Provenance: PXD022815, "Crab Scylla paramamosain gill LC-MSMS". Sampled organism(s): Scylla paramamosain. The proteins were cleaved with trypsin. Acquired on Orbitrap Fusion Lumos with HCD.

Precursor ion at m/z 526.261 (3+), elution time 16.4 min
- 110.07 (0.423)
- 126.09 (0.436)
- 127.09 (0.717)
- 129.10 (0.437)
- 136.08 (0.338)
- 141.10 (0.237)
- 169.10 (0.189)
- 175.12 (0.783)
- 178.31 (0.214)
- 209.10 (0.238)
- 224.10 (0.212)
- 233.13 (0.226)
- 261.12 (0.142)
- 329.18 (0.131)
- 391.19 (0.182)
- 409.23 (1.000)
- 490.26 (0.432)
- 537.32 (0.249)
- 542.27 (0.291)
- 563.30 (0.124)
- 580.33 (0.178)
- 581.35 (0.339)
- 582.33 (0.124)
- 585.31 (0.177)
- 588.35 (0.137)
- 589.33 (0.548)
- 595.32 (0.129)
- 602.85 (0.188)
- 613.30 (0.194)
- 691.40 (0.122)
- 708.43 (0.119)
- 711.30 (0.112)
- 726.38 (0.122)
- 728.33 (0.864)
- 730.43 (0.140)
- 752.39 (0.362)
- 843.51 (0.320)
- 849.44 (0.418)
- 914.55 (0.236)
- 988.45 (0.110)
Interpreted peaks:
y(1)+ +R: 175.12
y(3)+ +SE: 391.19
y(4)+ +V: 490.26
y(5)+ +V: 589.33
y(6)+ +Y: 752.39
y(7)+ +P: 849.44
b(5)+: 542.27
b(6)+ +A: 613.30
b(7)+ +D: 728.33
b(9)+ +PY: 988.45
b(7)-NH3+: 711.30
a(6)+: 585.31
imm Y: 136.08
Best hit: RPSSNADPYVVSER [99%]
Modified residues: none
Formula: C66H105N21O24
Share of listed intensity explained: 40%
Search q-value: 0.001
Organism: Scylla paramamosain
Observed mass: 1575.761 Da
Residues whose order the peaks leave open: R1-N5, S12-E13